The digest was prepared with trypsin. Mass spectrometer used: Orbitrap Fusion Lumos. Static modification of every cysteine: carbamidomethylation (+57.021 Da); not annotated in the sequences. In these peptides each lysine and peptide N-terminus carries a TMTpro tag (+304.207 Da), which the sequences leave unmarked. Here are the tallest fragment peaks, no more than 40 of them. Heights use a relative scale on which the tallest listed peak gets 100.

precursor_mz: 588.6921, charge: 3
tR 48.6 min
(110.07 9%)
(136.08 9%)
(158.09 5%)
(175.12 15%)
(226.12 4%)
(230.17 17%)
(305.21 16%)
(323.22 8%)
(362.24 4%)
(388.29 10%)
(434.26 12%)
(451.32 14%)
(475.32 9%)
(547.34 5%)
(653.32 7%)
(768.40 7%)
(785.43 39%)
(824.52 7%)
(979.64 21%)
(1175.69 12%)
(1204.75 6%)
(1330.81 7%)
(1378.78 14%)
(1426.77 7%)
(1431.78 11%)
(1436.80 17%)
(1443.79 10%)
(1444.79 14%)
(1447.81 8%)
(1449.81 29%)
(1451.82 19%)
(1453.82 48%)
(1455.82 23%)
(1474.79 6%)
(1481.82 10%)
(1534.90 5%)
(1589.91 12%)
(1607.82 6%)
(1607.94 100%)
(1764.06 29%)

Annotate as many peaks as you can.
- y1, 175.12
- y7, 785.43
- y9, 1330.81
- b1, 434.26
- b2, 547.34
- b3, 979.64
- b5, 1204.75
- y1-NH3, 158.09
- y7-NH3, 768.40
- precursor, 1764.06
- cleaved tag, 305.21

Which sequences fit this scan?
ELKPQTVQGR (confidence 99%)

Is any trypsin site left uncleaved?
Zero.